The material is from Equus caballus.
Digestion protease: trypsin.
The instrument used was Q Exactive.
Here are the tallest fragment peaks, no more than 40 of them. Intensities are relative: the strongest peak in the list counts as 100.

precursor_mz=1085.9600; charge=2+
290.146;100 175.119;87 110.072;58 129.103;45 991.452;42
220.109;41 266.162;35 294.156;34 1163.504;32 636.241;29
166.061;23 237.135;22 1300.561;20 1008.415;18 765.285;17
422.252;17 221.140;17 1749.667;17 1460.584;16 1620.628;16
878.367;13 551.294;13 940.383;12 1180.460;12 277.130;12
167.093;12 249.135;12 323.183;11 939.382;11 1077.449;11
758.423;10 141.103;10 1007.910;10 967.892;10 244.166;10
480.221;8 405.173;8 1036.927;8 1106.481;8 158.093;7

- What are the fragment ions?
  110.072 [Imm-H]; 129.103 [a1]; 158.093 [y1-NH3]; 175.119 [y1]; 266.162 [a2]; 290.146 [y2]; 294.156 [b2]; 405.173 [y3]; 422.252 [b3]; 551.294 [b4]; 636.241 [y5]; 765.285 [y6]; 878.367 [y7]; 939.382 [y15 2+]; 991.452 [y8]; 1007.910 [y16 2+]; 1008.415 [b7]; 1077.449 [precursor-NH3 2+]; 1106.481 [y9]; 1163.504 [y10]; 1180.460 [b9]; 1300.561 [y11]; 1460.584 [y12]; 1620.628 [y13]; 1749.667 [y14]

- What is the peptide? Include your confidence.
  1. (cam)-VHKEC(cam)C(cam)HGDLLEC(cam)ADDR: 85%

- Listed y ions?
  y1, y2, y3, y5, y6, y7, y8, y9, y10, y11, y12, y13, y14, y15 and y16.

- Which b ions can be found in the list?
  b2, b3, b4, b7 and b9.

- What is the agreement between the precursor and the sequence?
  The theoretical m/z is 1085.9568, which gives an error of +3.0 ppm.